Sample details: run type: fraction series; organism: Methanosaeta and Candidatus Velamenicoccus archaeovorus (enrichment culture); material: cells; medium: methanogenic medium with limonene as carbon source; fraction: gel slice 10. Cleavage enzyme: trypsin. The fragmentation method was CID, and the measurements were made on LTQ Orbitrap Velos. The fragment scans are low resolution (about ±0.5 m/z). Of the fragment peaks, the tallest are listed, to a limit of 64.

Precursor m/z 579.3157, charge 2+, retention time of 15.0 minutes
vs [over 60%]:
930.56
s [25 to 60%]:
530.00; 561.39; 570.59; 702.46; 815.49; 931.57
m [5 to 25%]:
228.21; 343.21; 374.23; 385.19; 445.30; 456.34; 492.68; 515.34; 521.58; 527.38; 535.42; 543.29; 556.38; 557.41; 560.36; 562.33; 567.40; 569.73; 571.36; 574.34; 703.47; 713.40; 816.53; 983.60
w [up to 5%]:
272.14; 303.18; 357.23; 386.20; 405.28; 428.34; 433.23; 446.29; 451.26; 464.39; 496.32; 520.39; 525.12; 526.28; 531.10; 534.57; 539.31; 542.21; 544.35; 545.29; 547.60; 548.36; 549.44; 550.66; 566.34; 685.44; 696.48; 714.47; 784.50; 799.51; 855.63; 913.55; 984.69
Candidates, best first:
#1 VKDLQEAAQR, probability 99%
Modified residues: none | Calculated mass: 1156.6200 Da | Precursor mass error: -2.8 ppm | Share of listed intensity explained: 68% | Backbone bonds with an ion: 9 of 9 | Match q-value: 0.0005 | Order not shown by the fragments: none
Fragment matches:
ion	m/z
b2	228.21
y2	303.18
b3	343.21
y3	374.23
y4	445.30
y4 13C	446.29
b4	456.34
y9 2+	530.00
a5 or y5-H2O	556.38
b5-H2O	566.34
b5-NH3	567.40
prec-H2O 2+	570.59
y5	574.34
b6-NH3	696.48
y6	702.46
y6 13C	703.47
b6	713.40
b6 13C	714.47
b7	784.50
y7	815.49
y7 13C	816.53
b8	855.63
y8-NH3	913.55
y8	930.56
y8 13C	931.57
b9	983.60
b9 13C	984.69